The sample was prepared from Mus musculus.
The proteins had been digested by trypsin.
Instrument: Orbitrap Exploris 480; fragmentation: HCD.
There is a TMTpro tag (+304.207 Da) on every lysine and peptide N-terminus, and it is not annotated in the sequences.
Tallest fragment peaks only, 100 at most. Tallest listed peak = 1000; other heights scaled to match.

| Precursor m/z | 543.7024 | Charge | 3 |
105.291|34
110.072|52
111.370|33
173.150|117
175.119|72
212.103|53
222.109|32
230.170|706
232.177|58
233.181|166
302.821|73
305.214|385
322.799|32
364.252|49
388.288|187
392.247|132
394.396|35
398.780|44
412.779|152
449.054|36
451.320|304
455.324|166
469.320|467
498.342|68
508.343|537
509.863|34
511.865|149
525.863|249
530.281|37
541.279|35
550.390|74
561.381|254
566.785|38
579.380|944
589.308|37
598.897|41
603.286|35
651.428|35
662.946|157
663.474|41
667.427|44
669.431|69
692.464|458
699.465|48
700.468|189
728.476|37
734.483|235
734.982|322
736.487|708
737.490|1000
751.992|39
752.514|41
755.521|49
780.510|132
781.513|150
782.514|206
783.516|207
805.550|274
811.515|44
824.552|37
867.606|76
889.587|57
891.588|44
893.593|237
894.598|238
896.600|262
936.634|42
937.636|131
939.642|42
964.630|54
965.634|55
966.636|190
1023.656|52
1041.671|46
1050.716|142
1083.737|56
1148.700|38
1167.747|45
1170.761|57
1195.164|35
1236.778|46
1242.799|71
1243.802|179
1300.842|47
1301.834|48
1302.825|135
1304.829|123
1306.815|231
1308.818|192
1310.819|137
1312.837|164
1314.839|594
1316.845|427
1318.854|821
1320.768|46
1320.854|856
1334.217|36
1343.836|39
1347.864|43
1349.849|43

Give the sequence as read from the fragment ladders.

The neutral mass of the precursor (m/z 543.7024, 3+) is 1628.085 Da.

y-ion ladder, read starting at the C-terminus, from H2O plus a proton (19.018):
y1 451.320: +432.302 = K(+304.21)
y2 508.343: +57.023 = G
y3 579.380: +71.037 = A
y4 692.464: +113.084 = L/I
y5 805.550: +113.086 = L/I
Remainder from the last y ion to MH+: 823.54 = a gap that could be K(+304.21) + S, after taking off the terminal +304.21

b series from the N-terminal end, starting value H+ (1.007):
b1 392.247: +391.240 = S with the terminal +304.21
b2 824.552: +432.305 = K(+304.21)
b3 937.636: +113.084 = L/I
b4 1050.716: +113.080 = L/I
Mass difference, last b ion to MH+ minus H2O: 560.37 = a gap that could be K(+304.21) + Q

The matching peptide is SKLIAGK; 1628.081 Da is its calculated mass. Note that the steps do not separate L from I.

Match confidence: 99%
Fragment ions: tag ion (305.214), a1 (364.252), b1 (392.247), b2^2 (412.779), y1 (451.320), b3^2 (469.320), y2 (508.343), b4^2 (525.863), b5^2 (561.381), y3 (579.380), y4 (692.464), y5 (805.550), b2 (824.552), b3 (937.636), b4 (1050.716)